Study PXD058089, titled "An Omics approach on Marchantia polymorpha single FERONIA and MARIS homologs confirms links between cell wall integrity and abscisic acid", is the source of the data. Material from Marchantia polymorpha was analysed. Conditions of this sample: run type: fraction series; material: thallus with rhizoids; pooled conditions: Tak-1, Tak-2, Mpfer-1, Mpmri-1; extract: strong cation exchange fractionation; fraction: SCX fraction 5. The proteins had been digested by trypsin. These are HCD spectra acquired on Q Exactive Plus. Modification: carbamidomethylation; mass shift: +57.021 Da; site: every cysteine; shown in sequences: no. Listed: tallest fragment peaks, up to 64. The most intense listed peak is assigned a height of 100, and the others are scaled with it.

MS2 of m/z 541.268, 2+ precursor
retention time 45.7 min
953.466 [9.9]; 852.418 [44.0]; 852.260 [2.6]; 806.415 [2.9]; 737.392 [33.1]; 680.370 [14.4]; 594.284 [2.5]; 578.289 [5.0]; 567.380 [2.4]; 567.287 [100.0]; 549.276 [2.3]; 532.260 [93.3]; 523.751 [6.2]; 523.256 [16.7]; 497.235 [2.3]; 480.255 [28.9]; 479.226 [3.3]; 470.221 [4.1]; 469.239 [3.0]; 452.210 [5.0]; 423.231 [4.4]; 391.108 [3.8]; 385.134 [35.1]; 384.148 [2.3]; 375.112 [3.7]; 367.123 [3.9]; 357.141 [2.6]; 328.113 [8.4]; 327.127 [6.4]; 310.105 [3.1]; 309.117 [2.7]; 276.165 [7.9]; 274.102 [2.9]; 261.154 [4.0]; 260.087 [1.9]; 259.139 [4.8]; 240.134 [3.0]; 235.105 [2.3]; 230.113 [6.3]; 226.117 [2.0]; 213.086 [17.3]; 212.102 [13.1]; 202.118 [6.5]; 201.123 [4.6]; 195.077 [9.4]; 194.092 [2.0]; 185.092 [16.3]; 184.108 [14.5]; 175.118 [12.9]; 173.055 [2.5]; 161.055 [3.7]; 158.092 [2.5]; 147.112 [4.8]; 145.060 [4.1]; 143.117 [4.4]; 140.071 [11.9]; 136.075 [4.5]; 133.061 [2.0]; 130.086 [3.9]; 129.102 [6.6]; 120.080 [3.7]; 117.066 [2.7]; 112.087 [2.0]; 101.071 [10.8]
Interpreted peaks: {"175.12": "y1", "276.17": "y2", "423.23": "y3", "480.26": "y4", "567.29": "y5", "680.37": "y6", "737.39": "y7", "852.42": "y8", "953.47": "y9", "230.11": "b2", "158.09": "y1-NH3", "259.14": "y2-NH3", "549.28": "y5-H2O", "212.10": "b2-H2O", "213.09": "b2-NH3", "327.13": "b3-H2O", "328.11": "b3-NH3", "384.15": "b4-H2O", "385.13": "b4-NH3", "497.24": "b5-H2O", "101.07": "a1", "202.12": "a2", "532.26": "prec-H2O++", "117.07": "int SG-CO", "145.06": "int SG", "173.06": "int DG", "201.12": "int LS", "274.10": "int TDG", "112.09": "Imm-R-NH3", "120.08": "Imm-F"}
Match: QTDGLSGFTR, confident, 99%
PTMs: none; Formula: C45H72N14O17; Theoretical neutral mass: 1080.5200 Da; Intensity explained: 74%; Bond coverage: 9 of 9; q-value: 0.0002